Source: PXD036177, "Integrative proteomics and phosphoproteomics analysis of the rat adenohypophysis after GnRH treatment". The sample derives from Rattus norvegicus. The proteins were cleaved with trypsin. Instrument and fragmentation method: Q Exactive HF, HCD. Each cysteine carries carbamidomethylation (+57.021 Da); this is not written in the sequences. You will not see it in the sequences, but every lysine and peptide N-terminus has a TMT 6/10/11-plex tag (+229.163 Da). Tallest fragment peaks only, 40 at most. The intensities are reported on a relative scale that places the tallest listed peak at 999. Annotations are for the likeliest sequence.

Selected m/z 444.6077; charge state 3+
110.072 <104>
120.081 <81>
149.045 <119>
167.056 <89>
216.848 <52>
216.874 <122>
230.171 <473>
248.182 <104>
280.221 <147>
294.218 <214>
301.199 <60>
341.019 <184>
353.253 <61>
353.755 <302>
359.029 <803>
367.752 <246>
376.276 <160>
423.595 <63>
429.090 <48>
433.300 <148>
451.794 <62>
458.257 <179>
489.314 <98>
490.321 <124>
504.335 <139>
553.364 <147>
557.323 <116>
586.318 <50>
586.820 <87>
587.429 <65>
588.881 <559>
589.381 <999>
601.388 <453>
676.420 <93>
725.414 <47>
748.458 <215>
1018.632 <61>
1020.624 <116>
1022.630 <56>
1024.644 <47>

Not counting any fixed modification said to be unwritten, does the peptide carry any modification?
No, nothing to report.

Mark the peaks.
{"376.276": "y1 +K", "490.321": "y2 +N", "676.420": "y4 +SV", "458.257": "b2 +NN", "557.323": "b3 +V", "725.414": "b5-H2O", "230.171": "tag ion"}

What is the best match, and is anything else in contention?
NNVVSVNK, 99%

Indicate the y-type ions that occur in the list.
y1, y2 and y4.

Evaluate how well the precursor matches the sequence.
The m/z calculates to 444.6064, so the error is +2.9 ppm.

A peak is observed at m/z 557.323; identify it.
The peak at m/z 557.323 belongs to b3, i.e. the first 3 residues (NNV), charge 1+.

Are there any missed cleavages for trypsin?
Missed sites: 0.